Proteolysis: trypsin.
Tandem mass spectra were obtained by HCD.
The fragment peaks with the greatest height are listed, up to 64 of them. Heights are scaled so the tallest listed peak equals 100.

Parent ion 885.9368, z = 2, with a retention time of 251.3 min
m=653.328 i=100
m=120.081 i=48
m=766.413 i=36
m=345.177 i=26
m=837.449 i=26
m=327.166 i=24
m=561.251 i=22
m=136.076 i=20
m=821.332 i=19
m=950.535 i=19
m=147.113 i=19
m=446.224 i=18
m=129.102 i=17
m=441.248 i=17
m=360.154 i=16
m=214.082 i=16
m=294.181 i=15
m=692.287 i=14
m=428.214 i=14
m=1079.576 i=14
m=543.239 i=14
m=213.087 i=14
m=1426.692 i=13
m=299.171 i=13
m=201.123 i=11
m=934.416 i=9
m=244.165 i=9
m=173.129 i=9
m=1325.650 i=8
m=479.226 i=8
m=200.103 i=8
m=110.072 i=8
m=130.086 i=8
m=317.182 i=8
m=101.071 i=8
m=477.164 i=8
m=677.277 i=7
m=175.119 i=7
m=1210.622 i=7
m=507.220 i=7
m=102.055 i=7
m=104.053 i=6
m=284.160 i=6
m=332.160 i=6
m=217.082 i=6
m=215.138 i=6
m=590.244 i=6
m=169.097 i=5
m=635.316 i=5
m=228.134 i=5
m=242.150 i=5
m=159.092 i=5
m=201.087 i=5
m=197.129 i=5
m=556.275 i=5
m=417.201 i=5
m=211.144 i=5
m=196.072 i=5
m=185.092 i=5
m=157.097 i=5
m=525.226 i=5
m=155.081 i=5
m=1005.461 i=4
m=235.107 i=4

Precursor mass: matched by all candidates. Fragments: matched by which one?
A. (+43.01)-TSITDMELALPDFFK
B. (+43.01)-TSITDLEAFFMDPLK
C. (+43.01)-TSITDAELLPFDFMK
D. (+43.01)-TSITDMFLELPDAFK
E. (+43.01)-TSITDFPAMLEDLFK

Pick A, (+43.01)-TSITDMELALPDFFK.

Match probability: 99%
Labelled peaks: [(147.113, "y1"), (294.181, "y2"), (441.248, "y3"), (556.275, "y4"), (653.328, "y5"), (766.413, "y6"), (837.449, "y7"), (950.535, "y8"), (1079.576, "y9"), (1210.622, "y10"), (1325.650, "y11"), (1426.692, "y12"), (345.177, "b3"), (446.224, "b4"), (561.251, "b5"), (692.287, "b6"), (821.332, "b7"), (934.416, "b8"), (1005.461, "b9"), (129.102, "y1-H2O"), (130.086, "y1-NH3"), (635.316, "y5-H2O"), (214.082, "b2-H2O"), (327.166, "b3-H2O"), (428.214, "b4-H2O"), (543.239, "b5-H2O"), (317.182, "a3"), (173.129, "SI-CO internal"), (185.092, "PD-CO internal"), (197.129, "IT-H2O internal"), (201.123, "SI internal"), (211.144, "LP internal"), (213.087, "PD internal"), (215.138, "IT internal"), (217.082, "TD internal"), (360.154, "PDF internal"), (417.201, "SITD internal"), (477.164, "TDME internal"), (507.220, "PDFF internal"), (102.055, "immonium E"), (104.053, "immonium M"), (120.081, "immonium F")]